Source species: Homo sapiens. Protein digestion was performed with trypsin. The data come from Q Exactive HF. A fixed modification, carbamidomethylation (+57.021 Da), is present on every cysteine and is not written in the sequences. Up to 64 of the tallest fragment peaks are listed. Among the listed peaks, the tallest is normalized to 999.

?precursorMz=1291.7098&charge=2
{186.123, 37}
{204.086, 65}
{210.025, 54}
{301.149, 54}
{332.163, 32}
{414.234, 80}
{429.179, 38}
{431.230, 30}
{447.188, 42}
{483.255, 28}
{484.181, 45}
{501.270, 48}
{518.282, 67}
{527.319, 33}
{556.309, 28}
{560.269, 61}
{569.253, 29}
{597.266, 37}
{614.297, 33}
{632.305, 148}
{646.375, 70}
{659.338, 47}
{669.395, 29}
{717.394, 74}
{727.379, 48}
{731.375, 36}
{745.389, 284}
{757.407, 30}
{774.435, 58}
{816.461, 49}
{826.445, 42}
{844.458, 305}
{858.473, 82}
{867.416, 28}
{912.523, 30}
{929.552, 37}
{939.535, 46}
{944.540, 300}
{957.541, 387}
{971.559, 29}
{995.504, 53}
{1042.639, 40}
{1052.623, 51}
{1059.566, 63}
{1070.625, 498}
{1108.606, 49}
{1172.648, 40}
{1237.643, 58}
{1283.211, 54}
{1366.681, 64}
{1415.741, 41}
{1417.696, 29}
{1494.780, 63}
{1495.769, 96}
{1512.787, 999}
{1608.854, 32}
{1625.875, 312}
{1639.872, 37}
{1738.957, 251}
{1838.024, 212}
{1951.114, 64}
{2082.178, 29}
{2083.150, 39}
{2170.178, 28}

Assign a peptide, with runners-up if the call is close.
1. GKDLSMIVLLPNEIDGLQKLEEK - 99%

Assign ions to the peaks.
518.282 [y4], 646.375 [y5], 774.435 [y6], 944.540 [y8], 1059.566 [y9], 1172.648 [y10], 1415.741 [y12], 1512.787 [y13], 1625.875 [y14], 1738.957 [y15], 1838.024 [y16], 1951.114 [y17], 186.123 [b2], 301.149 [b3], 414.234 [b4], 501.270 [b5], 632.305 [b6], 745.389 [b7], 844.458 [b8], 957.541 [b9], 1070.625 [b10], 757.407 [y6-NH3], 1494.780 [y13-H2O], 1495.769 [y13-NH3], 1608.854 [y14-NH3], 483.255 [b5-H2O], 614.297 [b6-H2O], 727.379 [b7-H2O], 826.445 [b8-H2O], 939.535 [b9-H2O], 1052.623 [b10-H2O], 717.394 [a7], 816.461 [a8], 929.552 [a9], 332.163 [LSM internal], 431.230 [SMIV internal], 447.188 [DLSM internal], 569.253 [PNEID internal]

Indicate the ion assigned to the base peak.
The peak at m/z 1512.787 is y13: the last 13 residues (PNEIDGLQKLEEK), charge 1+.

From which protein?
Serpin B3 (SERPINB3, P29508), residues 238 to 260 (other genes whose proteins hold it: 1).